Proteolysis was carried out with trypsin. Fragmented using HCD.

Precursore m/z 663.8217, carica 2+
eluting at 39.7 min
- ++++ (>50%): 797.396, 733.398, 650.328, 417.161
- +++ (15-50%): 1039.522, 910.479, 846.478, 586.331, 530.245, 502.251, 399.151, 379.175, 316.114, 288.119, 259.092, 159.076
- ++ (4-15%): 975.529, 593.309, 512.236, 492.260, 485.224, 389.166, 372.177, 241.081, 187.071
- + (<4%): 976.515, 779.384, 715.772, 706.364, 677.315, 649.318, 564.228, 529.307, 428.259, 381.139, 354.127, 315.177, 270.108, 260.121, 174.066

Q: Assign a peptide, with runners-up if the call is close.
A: TGEEIFGTIGM(+15.99)R
Estimated confidence: firm
Also possible: none

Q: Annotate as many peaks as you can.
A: 159.08 b2, 187.07 int GE, 241.08 int EE-H2O, 259.09 int EE, 260.12 a3, 270.11 b3-H2O, 288.12 b3, 315.18 y3-CH4SO, 316.11 int GEE, 372.18 int EEI, 379.18 y3, 389.17 a4, 399.15 b4-H2O, 417.16 b4, 428.26 y4-CH4SO, 492.26 y4, 502.25 a5, 512.24 b5-H2O, 529.31 y5-CH4SO, 530.25 b5, 586.33 y6-CH4SO, 593.31 y5, 649.32 a6, 650.33 y6, 677.32 b6, 733.40 y7-CH4SO, 779.38 y7-H2O, 797.40 y7, 846.48 y8-CH4SO, 910.48 y8, 975.53 y9-CH4SO, 1039.52 y9

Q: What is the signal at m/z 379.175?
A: The peak at m/z 379.175 is assigned to y3, which represents the last 3 residues (GMR), charge 1+.

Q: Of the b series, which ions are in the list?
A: b2, b3, b4, b5 and b6.

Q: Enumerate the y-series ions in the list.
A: y3, y4, y5, y6, y7, y8 and y9.

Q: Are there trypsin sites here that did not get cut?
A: The peptide contains none.